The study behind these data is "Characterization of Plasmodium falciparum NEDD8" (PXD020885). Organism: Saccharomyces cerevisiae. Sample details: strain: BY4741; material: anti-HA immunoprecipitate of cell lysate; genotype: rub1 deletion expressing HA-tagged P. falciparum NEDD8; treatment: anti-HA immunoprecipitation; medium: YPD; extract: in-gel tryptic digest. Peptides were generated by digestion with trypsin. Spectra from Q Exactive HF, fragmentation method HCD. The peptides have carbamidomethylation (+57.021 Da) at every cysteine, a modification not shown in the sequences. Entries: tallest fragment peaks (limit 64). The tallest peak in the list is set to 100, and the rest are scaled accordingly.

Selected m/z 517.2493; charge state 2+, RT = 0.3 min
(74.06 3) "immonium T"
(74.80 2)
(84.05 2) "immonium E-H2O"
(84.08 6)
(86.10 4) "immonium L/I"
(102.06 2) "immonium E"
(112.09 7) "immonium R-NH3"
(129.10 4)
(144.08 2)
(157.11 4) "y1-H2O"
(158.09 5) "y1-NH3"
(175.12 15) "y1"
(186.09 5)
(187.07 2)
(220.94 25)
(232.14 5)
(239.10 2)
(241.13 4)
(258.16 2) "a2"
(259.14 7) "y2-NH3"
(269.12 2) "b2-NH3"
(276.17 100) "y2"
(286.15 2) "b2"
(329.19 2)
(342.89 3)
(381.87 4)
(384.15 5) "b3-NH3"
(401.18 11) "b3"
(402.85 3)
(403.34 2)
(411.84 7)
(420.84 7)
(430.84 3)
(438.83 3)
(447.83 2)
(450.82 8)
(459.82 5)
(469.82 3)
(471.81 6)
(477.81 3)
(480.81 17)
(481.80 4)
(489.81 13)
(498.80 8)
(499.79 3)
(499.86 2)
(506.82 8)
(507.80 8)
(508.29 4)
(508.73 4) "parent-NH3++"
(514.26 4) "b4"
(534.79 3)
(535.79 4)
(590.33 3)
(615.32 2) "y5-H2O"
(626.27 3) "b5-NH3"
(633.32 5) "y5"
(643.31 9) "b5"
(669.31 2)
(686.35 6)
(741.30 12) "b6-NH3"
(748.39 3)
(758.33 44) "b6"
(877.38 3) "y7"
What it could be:
1) REDLEDTR (confidence 99%)
Error: +0.4 ppm
Share of listed intensity explained: 56%
Cleavages seen: 7 of 7
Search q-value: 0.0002
Source protein: Serine/arginine (SR)-type shuttling mRNA binding protein GBP2 (GBP2, P25555)
Protein positions: 309-316